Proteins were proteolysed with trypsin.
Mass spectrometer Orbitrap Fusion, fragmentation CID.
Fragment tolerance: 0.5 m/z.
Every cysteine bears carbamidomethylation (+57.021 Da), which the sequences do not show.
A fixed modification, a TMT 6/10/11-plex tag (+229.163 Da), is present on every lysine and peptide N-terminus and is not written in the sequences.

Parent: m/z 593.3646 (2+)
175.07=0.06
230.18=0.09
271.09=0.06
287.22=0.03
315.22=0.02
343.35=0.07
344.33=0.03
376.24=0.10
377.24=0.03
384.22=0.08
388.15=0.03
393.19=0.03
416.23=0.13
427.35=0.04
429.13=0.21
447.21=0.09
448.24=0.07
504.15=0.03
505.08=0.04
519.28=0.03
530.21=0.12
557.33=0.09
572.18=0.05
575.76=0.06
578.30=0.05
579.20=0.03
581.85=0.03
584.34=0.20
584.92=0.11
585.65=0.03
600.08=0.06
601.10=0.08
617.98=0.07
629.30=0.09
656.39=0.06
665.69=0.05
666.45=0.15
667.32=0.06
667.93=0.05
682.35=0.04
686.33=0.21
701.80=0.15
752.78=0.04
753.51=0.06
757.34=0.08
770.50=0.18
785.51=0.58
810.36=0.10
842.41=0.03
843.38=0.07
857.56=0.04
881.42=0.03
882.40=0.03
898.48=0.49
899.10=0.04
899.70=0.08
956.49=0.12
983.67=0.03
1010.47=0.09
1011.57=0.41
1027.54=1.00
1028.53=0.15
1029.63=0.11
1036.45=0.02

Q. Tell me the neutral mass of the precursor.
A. The value is 1184.715 Da, the product of (m/z − 1.00728) and 2.

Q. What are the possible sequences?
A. GENVGVLLR
Match probability: 99%
Alternatives: n/a

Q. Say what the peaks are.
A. 175.07 y1; 287.22 b1; 384.22 y3-17; 388.15 a2; 416.23 b2; 530.21 b3; 557.33 y5; 584.34 parent-18^2; 629.30 b4; 656.39 y6; 686.33 b5; 753.51 y7-17; 770.50 y7; 785.51 b6; 898.48 b7; 1011.57 b8

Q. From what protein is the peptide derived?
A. Elongation factor Tu (tufA, P0A6N3), residues 272 to 280.

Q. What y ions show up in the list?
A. y1, y5, y6 and y7.

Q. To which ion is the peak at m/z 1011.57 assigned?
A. m/z: 1011.57 | Ion: b8 | Description: the first 8 residues (GENVGVLL), charge 1+

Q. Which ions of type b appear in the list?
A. b1, b2, b3, b4, b5, b6, b7 and b8.